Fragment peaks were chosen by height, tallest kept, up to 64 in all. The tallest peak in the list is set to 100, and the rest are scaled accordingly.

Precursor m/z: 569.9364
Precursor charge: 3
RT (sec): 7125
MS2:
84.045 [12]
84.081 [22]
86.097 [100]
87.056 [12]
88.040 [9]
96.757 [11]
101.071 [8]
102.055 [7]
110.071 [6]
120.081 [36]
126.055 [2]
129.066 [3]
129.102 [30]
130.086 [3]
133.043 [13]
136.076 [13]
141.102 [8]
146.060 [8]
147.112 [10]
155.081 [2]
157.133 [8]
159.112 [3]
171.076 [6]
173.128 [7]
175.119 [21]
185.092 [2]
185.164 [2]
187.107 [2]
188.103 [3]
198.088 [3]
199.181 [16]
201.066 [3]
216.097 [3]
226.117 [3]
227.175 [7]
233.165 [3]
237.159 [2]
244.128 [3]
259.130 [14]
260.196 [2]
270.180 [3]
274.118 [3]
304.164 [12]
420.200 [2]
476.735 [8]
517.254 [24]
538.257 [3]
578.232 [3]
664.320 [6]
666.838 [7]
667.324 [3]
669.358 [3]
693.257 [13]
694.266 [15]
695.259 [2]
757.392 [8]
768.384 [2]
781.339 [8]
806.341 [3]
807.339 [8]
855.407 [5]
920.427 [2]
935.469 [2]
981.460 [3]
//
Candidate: NTC(cam)PGDKSALFPGGMR (confidence 90%)
Modifications: carbamidomethylation on C3
Explained intensity: 49%
Bond coverage: 7 of 15
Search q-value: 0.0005
Protein match: glycine hydroxymethyltransferase (TRIADDRAFT_53932, B3RMF1)
Residues: 439-454
Precursor neutral mass: 1706.787 Da
Order taken from the database: N1-T2, P4-K7, S8-L10, G13-M15
Explained peaks:
175.12 → y1+
420.20 → y4+
517.25 → y5+
259.13 → y5++
664.32 → y6+
935.47 → y9+
666.84 → y13++
216.10 → b2+
198.09 → b2-H2O+
87.06 → a1+
188.10 → a2+
155.08 → internal-PG
244.13 → internal-DK
84.08 → Imm-K-NH3
86.10 → Imm-L/I
88.04 → Imm-D
120.08 → Imm-F
133.04 → Imm-C(cam)

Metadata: Origin (species): Trichoplax sp. H2. Metaproteomics of whole Trichoplax H2 animals hosting two intracellular bacterial symbionts. Pooled samples of 10 or 30 individuals were analysed to characterise symbiont physiology. No experimental contrast between conditions is designed. Recorded for this sample: material: whole animals. Cleaved with trypsin. For these measurements the instrument was Q Exactive and fragmentation was done by HCD.